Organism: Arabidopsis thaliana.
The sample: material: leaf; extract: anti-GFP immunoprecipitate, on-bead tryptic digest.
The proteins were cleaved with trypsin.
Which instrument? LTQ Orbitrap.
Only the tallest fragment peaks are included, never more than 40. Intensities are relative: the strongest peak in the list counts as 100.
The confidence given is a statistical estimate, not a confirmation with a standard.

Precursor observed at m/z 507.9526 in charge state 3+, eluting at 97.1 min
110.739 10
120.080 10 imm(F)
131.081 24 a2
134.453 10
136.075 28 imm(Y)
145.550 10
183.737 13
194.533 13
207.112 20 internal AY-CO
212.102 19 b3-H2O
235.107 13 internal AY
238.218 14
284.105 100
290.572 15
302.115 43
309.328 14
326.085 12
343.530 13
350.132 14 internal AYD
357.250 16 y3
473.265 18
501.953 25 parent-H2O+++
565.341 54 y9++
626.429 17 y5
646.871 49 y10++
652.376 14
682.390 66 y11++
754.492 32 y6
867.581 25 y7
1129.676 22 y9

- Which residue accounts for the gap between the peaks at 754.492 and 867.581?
  With a residue mass of 113.084, leucine or isoleucine (L/I) matches the gap of 113.089.

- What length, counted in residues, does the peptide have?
  It has 13 residues.

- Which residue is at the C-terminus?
  Lysine (K)

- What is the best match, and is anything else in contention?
  GTAYDFLQLRPIK (99%)

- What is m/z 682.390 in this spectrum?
  The ion observed at m/z 682.390 is y11++. It represents the last 11 residues (AYDFLQLRPIK), charge 2+.

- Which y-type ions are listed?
  y3, y5, y6, y7, y9, y10 and y11.

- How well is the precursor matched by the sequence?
  theoretical_mz=507.9523; error=+0.6 ppm.

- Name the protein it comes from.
  Galactose mutarotase (C24_LOCUS22174, A0A5S9Y493), residues 369 to 381; the same sequence is also encoded elsewhere (other genes: 4).